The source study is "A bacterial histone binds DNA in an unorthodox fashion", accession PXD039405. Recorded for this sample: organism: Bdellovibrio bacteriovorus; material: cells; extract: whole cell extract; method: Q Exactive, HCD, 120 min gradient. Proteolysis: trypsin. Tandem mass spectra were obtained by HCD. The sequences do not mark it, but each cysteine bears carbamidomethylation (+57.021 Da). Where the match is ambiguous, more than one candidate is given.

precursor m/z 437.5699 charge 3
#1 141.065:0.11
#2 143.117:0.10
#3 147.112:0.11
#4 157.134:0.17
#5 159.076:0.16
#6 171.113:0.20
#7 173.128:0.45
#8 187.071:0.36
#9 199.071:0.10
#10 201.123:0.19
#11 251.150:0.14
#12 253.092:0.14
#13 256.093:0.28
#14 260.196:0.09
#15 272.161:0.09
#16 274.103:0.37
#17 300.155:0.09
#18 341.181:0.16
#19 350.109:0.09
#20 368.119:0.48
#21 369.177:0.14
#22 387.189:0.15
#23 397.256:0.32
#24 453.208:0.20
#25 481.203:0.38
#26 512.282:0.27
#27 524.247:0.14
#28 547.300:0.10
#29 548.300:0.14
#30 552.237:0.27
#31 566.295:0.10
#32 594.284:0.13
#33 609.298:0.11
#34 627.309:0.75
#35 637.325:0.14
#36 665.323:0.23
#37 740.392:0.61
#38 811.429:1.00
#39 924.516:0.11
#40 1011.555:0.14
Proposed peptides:
* LGESIAIDDHIK: 0.99
PTMs: none
Molecular formula: C57H95N15O20
Backbone bonds with an ion: 10 of 11
Order not fixed by the main ion series: L1-G2
Fragment annotation:
#1 141.065:0.11 (unknown)
#2 143.117:0.10 (a2)
#3 147.112:0.11 (y1)
#4 157.134:0.17 (unknown)
#5 159.076:0.16 (int(GE-CO))
#6 171.113:0.20 (b2)
#7 173.128:0.45 (int(SI-CO))
#8 187.071:0.36 (int(GE))
#9 199.071:0.10 (unknown)
#10 201.123:0.19 (int(SI))
#11 251.150:0.14 (int(HI))
#12 253.092:0.14 (int(DH))
#13 256.093:0.28 (int(GES-H2O))
#14 260.196:0.09 (y2)
#15 272.161:0.09 (a3)
#16 274.103:0.37 (int(GES))
#17 300.155:0.09 (b3)
#18 341.181:0.16 (unknown)
#19 350.109:0.09 (unknown)
#20 368.119:0.48 (int(DDH))
#21 369.177:0.14 (b4-H2O)
#22 387.189:0.15 (b4)
#23 397.256:0.32 (y3)
#24 453.208:0.20 (unknown)
#25 481.203:0.38 (int(IDDH))
#26 512.282:0.27 (y4)
#27 524.247:0.14 (unknown)
#28 547.300:0.10 (unknown)
#29 548.300:0.14 (unknown)
#30 552.237:0.27 (unknown)
#31 566.295:0.10 (unknown)
#32 594.284:0.13 (unknown)
#33 609.298:0.11 (y5-H2O)
#34 627.309:0.75 (y5)
#35 637.325:0.14 (unknown)
#36 665.323:0.23 (unknown)
#37 740.392:0.61 (y6)
#38 811.429:1.00 (y7)
#39 924.516:0.11 (y8)
#40 1011.555:0.14 (y9)